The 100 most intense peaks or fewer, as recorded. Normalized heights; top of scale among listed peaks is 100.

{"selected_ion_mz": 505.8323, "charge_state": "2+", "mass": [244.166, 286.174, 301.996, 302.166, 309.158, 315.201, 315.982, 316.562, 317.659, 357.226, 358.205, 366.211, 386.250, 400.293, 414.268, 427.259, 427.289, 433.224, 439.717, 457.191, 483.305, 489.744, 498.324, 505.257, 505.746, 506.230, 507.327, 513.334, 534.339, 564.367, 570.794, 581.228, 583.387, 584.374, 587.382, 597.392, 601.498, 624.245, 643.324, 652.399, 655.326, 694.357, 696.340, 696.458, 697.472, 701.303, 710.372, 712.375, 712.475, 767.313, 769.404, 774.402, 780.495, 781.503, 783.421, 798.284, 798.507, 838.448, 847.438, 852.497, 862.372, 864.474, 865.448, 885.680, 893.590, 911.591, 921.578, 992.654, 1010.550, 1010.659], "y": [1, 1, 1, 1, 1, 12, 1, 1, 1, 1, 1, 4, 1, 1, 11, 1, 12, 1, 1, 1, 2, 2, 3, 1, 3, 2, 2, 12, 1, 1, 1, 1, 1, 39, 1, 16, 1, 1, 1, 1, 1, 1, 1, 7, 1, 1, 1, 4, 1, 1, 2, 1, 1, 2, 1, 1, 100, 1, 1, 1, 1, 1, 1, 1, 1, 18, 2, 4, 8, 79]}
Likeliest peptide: VIK[+86.0368]AVVPAK, 0.90
Mods: hydroxyisobutyrylation on K3
Precursor error: -3.5 ppm
Intensity explained: 80%
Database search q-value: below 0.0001
Residues the ladder does not order: P7-K9
Annotation:
ion	m/z
int(K[+86.0368]A)	286.174
y3	315.201
y4	414.268
b3	427.289
b4	498.324
y5	513.334
y6	584.374
b5	597.392
b6	696.458
y7	798.507
y8	911.591
prec	1010.659

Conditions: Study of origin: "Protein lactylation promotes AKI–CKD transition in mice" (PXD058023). The specimen is from Mus musculus. Digestion: trypsin. Instrument: timsTOF Pro. Fragment peaks have been charge-reduced to 1+ wherever their charge could be determined.